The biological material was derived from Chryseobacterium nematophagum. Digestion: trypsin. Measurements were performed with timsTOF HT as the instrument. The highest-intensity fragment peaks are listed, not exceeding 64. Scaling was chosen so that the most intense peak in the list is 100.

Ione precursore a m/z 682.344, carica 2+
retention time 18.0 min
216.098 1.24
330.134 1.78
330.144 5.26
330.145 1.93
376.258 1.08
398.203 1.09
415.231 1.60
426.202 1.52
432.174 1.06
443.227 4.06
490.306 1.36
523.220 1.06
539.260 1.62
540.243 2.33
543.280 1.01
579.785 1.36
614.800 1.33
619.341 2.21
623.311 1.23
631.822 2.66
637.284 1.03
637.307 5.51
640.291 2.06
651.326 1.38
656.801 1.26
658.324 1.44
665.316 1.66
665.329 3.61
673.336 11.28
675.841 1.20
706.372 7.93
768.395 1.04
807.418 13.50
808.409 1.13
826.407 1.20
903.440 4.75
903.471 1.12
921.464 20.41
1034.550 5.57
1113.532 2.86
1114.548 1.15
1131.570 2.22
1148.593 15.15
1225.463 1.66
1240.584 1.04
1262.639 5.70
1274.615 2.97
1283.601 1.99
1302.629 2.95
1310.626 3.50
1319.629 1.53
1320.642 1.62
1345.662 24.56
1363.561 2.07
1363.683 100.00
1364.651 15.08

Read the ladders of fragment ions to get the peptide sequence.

For precursor m/z 682.344 and charge 2+: neutral mass 1362.673 Da.

The y-ion series, read from the C-terminus, with a start of 19.018 (water plus a proton):
y(n) 376.258: +357.240 = an unread stretch
y(n) 490.306: +114.048 = N
y(n) 619.341: +129.035 = E
y(n) 706.372: +87.031 = S
y(n) 807.418: +101.046 = T
y(n) 921.464: +114.046 = N
y(n) 1034.550: +113.086 = L/I
y(n) 1148.593: +114.043 = N
y(n) 1262.639: +114.046 = N
Remainder from the last y ion to MH+: 101.04 = T

From the N-terminus, the b series, with one proton (1.007) as its origin:
b2 216.098: +215.091 = possibly N + T, or Q + S
b3 330.144: +114.046 = N
b4 443.227: +113.083 = L/I
b6 658.324: +215.097 = possibly N + T, or Q + S

The steps fix TNNLNTSEN[357.240 Da], where a mass stands for residues that they leave open. L stands for leucine or isoleucine, which have the same mass.

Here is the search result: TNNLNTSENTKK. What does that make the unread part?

357.240 Da is TKK, whose residues add up to 357.238.
Peptide mass: 1362.674 Da (calculated).

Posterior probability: 0.99
Explained peaks: prec+ (1363.68), y8+ (921.46), y10+ (1148.59), y7+ (807.42), prec-H2O++ (673.34), y6+ (706.37), y11+ (1262.64), y9+ (1034.55), b3+ (330.14), b4+ (443.23), y11++ (631.82), b5-NH3+ (540.24), y10-NH3+ (1131.57), y5+ (619.34), b5-H2O+ (539.26), a4+ (415.23), b4-NH3+ (426.20), b6+ (658.32), y4+ (490.31), b2+ (216.10), y11-NH3++ (623.31), y3+ (376.26), internal NTSE (432.17)